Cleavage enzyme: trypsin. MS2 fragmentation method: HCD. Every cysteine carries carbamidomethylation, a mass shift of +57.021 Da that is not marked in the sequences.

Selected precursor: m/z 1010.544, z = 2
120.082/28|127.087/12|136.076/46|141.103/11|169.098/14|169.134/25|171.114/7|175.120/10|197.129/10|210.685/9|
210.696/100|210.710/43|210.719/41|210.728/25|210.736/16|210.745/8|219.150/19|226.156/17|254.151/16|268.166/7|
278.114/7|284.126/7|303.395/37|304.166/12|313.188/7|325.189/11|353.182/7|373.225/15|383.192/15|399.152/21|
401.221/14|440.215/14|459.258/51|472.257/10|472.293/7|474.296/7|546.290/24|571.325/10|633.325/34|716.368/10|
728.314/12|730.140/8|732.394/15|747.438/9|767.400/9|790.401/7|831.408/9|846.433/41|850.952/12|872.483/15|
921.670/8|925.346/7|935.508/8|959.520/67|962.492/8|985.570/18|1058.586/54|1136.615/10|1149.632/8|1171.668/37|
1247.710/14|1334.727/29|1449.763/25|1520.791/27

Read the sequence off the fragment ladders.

At charge 2+, a precursor m/z of 1010.544 gives a neutral mass of 2019.073 Da.

With water plus a proton (19.018) as the starting point, the y ladder from the C-terminus reads:
y? 459.258: +440.240 = an unread stretch
y? 546.290: +87.032 = S
y? 633.325: +87.035 = S
y? 732.394: +99.069 = V
y? 846.433: +114.039 = N
y? 959.520: +113.087 = L/I
y? 1058.586: +99.066 = V
y? 1171.668: +113.082 = L/I
y? 1334.727: +163.059 = Y
y? 1449.763: +115.036 = D
y? 1520.791: +71.028 = A
MH+ minus the last y ion: 499.29 = an unread stretch

b ions in order from the N-terminus, measured from a proton (1.007):
b? 304.166: +303.159 = a gap, perhaps F + R
b? 401.221: +97.055 = P
b? 571.325: +170.104 = a gap, perhaps A + V, or G + L/I
b? 962.492: +391.167 = an unread stretch

Across the two ladders, b 401.221 to the complement of y 1520.791: 99.08 = V

Together the steps give <gap 303.159>PVADYLVLNVSS<gap 440.240>, with each open stretch written as its mass. Mass does not tell L from I, so L stands for either.

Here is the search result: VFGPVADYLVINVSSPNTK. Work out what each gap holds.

303.159: VFG, 303.158 by calculation
440.240: PNTK, 440.238 by calculation
Calculated mass 2019.068 Da; observed 2019.073 Da.

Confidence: 99%
Peak annotations:
imm F 120.08
imm Y 136.08
PV-CO internal 169.13
VA internal 171.11
PV internal 197.13
a2 219.15
GPV internal 254.15
PVA internal 268.17
b3 304.17
GPVA internal 325.19
a4 373.23
PVAD internal 383.19
b4 401.22
y4 459.26
y5 546.29
b6 571.33
y6 633.33
y7 732.39
b8-H2O 831.41
y8 846.43
y9 959.52
b9 962.49
y10 1058.59
y11 1171.67
y12 1334.73
y13 1449.76
y14 1520.79